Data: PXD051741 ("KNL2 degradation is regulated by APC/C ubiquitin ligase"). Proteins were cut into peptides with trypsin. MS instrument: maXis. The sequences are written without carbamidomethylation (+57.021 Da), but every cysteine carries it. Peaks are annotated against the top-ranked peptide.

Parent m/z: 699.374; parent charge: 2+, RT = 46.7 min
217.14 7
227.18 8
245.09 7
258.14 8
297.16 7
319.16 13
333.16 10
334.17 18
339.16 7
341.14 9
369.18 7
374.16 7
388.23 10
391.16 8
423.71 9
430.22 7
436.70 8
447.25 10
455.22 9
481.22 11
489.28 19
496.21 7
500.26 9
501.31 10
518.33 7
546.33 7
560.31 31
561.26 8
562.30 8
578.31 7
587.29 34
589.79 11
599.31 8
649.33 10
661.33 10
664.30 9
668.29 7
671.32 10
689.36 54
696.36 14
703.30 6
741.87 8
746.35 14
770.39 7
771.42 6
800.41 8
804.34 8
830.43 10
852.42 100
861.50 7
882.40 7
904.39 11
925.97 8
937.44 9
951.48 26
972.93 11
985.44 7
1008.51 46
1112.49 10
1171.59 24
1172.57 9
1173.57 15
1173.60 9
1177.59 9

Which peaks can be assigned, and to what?
b2 at 227.18 | LYG internal at 334.17 | y4 at 388.23 | b4 at 447.25 | y5 at 489.28 | a5 at 518.33 | b5 at 546.33 | y6 at 560.31 | y7 at 689.36 | y8 at 852.42 | y9 at 951.48 | y10 at 1008.51 | y11 at 1171.59

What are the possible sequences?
{"LLYGVYEATVGGR": "99%"}

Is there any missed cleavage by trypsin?
No, none.

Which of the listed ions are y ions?
y4, y5, y6, y7, y8, y9, y10 and y11.